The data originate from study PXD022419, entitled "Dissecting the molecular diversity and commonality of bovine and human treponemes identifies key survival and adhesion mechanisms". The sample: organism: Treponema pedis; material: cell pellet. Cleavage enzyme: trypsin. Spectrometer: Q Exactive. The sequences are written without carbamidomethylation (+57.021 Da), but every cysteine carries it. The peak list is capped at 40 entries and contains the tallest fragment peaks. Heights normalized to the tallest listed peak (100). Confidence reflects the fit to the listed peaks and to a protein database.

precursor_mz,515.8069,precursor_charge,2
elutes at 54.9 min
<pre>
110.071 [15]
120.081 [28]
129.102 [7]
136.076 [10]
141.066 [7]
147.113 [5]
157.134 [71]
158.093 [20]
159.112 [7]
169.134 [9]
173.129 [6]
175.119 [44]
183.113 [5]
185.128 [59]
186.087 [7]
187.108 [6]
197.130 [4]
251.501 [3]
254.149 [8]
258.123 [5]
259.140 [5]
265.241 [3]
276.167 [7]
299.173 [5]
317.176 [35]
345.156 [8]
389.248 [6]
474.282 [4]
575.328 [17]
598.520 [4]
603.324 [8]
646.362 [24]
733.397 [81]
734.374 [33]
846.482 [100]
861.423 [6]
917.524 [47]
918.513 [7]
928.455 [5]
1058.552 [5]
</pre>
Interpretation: IALSAWLTR (prob. 0.99)
Modifications: none
Calculated mass: 1029.5971 Da
Precursor mass error: +2.1 ppm
Share of listed intensity explained: 67%
Bond coverage: 8 of 8
Observed mass: 1029.599 Da
Order taken from the database: none
Marked peaks: 157.13 (a2), 158.09 (y1-NH3), 175.12 (y1), 185.13 (b2), 258.12 (internal AW), 259.14 (y2-NH3), 276.17 (y2), 345.16 (internal SAW), 389.25 (y3), 575.33 (y4), 646.36 (y5), 733.40 (y6), 846.48 (y7), 917.52 (y8)